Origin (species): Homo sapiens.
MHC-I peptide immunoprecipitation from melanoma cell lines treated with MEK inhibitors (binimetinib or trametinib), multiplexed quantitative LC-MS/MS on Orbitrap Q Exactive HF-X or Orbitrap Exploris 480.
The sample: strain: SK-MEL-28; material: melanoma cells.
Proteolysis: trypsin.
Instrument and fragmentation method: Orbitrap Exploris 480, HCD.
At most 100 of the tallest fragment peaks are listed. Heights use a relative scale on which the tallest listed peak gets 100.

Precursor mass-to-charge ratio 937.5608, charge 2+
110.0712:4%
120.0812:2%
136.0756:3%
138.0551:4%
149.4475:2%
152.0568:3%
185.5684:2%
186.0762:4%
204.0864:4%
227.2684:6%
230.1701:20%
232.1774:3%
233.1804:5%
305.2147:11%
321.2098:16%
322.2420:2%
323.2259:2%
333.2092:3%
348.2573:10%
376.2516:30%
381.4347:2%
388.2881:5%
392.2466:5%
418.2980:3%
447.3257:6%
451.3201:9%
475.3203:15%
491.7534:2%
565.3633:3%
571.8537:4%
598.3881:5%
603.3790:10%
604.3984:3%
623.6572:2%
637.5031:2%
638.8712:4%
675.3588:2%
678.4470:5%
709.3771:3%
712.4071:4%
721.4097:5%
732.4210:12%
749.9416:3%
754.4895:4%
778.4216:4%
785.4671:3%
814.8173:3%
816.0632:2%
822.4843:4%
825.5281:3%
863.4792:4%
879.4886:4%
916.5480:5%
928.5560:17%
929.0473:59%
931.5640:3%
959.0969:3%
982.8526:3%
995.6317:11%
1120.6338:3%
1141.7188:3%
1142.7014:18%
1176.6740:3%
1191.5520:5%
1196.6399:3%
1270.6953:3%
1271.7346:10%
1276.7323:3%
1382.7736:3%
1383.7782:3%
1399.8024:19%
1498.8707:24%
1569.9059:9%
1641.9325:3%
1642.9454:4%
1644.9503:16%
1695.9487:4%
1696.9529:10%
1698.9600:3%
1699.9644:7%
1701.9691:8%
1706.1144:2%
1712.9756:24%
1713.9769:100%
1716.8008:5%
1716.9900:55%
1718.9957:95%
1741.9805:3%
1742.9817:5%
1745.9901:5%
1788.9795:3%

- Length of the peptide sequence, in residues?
  Number of residues: 11.

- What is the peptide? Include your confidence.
  (+304.21)-AVQEFGLARFK(+304.21) [99%]

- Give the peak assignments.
  imm F	120.0812
tag ion	305.2147
a1	348.2573
b1	376.2516
a2	447.3257
y1	451.3201
b2	475.3203
y7++	571.8537
y2	598.3881
b3	603.3790
b9++	638.8712
b10++	712.4071
b4	732.4210
y10++	749.9416
y3	754.4895
y4	825.5281
b5	879.4886
parent-H2O++	928.5560
parent-NH3++	929.0473
y6	995.6317
b8	1120.6338
y7	1142.7014
y8	1271.7346
b9	1276.7323
y9-NH3	1382.7736
y9-NH3 isotope	1383.7782
y9	1399.8024
y10	1498.8707

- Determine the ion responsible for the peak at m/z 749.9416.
  m/z 749.9416 represents y10++, namely the last 10 residues (VQEFGLARFK), charge 2+.

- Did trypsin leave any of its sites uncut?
  1 altogether: after R9.

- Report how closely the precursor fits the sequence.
  theoretical_mz=937.5608; error=0.0 ppm.

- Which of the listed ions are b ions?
  b1, b2, b3, b4, b5, b8, b9 and b10.